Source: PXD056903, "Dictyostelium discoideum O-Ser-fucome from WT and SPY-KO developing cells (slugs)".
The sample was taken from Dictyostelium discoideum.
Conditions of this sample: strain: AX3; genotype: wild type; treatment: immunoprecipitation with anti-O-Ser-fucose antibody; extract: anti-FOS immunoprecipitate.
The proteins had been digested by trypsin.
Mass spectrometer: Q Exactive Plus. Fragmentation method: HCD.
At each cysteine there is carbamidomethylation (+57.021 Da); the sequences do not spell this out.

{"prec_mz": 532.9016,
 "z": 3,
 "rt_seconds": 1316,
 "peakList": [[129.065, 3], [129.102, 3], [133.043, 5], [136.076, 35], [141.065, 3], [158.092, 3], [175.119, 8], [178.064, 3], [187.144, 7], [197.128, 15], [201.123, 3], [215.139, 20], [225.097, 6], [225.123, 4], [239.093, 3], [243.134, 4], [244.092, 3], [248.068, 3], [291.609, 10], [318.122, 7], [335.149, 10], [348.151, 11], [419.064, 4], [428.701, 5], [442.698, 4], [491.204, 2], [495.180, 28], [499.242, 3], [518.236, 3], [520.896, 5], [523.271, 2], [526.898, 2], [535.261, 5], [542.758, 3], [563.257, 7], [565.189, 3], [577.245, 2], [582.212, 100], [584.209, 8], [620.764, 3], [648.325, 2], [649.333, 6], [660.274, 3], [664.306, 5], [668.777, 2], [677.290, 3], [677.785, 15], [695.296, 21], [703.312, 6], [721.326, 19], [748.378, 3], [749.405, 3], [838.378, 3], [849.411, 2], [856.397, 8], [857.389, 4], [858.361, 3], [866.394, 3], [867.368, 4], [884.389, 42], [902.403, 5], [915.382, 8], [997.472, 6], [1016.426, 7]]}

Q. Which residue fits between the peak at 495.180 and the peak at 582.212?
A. A gap of 87.032 fits serine (S), residue mass 87.032.

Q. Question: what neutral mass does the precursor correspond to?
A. 1595.683 Da [(m/z − 1.00728) × 3].

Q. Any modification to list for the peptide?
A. The answer is no.

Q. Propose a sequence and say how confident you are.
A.
1. ELNSHTGYLSCCR - 0.99

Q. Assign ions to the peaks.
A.
175.12,y1
335.15,y2
495.18,y3
582.21,y4
291.61,y4^2
695.30,y5
348.15,y5^2
858.36,y6
915.38,y7
1016.43,y8
577.25,y9^2
620.76,y10^2
677.79,y11^2
243.13,b2
902.40,b8
158.09,y1-NH3
318.12,y2-NH3
565.19,y4-NH3
677.29,y5-H2O
668.78,y11-H2O^2
225.12,b2-H2O
563.26,b5-H2O
664.31,b6-H2O
721.33,b7-H2O
884.39,b8-H2O
442.70,b8-H2O^2
997.47,b9-H2O
499.24,b9-H2O^2
542.76,b10-H2O^2
215.14,a2
526.90,prec-H2O^3
201.12,int(LS)
225.10,int(SH)
248.07,int(SC)
133.04,imm C(cam)
136.08,imm Y

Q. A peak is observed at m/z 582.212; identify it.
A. The signal at m/z 582.212 corresponds to y4, namely the last 4 residues (SCCR), charge 1+.